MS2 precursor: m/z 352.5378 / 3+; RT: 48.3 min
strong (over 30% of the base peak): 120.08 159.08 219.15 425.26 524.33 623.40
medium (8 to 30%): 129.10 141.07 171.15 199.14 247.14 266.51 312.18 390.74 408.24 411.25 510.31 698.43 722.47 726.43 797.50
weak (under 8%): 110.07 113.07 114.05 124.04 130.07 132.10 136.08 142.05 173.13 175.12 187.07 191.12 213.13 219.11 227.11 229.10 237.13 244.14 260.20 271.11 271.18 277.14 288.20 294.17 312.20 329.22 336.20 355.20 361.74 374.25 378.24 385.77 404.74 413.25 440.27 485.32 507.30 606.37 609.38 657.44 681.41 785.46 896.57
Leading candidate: DAFVVVHRI
Confidence: confident, 99%
Mods: none
Precursor error: -0.8 ppm
Explained intensity: 67%
Cleavages seen: 7 of 8
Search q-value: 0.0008
Taxon: Homo sapiens
Residues whose order the peaks leave open: D1-A2
Marked peaks: 110.07 [imm. H], 120.08 [imm. F], 132.10 [y1], 159.08 [a2], 171.15 [internal VV-CO], 187.07 [b2], 191.12 [internal AF-CO], 199.14 [internal VV], 213.13 [y3(2+)], 219.11 [internal AF], 219.15 [internal FV-CO], 237.13 [internal VH], 247.14 [internal FV], 271.18 [y2-NH3], 288.20 [y2], 294.17 [internal HR], 312.20 [y5(2+)], 336.20 [internal VVH], 361.74 [y6(2+)], 408.24 [y3-NH3], 425.26 [y3], 507.30 [y4-NH3], 524.33 [y4], 606.37 [y5-NH3], 623.40 [y5], 722.47 [y6]

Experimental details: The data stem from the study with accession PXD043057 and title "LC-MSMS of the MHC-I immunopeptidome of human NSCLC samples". In terms of species, the sample is from Homo sapiens. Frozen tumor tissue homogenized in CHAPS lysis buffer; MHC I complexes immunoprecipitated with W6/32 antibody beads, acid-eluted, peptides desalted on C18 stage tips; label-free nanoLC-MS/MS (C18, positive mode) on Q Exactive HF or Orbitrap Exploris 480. Sample conditions: material: lung tumor tissue; clinical group: non-small cell lung carcinoma; extract: MHC class I immunoprecipitation (W6/32), eluted peptides. Measurement was carried out with no protease digestion.